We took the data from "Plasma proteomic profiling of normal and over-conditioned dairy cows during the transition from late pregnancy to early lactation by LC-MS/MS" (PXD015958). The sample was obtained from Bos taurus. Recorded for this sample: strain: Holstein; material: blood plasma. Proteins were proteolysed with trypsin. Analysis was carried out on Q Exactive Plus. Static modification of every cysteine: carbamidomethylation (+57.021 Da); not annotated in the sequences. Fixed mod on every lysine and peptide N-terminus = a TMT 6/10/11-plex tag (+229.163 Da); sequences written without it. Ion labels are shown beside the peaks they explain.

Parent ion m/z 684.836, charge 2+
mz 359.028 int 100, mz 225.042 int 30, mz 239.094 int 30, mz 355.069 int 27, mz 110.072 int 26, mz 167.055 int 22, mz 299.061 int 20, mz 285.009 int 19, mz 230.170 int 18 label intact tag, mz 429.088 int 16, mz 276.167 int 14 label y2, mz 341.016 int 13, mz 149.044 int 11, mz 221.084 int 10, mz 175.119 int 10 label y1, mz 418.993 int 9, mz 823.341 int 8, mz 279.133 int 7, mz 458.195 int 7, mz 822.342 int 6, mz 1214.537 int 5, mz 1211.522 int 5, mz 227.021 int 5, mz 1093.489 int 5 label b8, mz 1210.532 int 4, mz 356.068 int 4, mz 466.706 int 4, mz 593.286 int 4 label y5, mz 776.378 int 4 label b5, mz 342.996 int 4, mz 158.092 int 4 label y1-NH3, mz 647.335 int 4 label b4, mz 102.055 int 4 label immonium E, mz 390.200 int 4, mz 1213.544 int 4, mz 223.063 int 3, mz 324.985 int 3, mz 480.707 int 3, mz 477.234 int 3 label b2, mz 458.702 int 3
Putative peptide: SCIGETSETR (good)
Molecular formula: C51[13C]4H94N15[15N]O22S | Explained intensity: 14% | Protein match: Complement component C7 (C7, Q29RQ1) | Position in protein: 534-543 | Residues the ladder does not order: S1-C2, I3-G4, T6-E8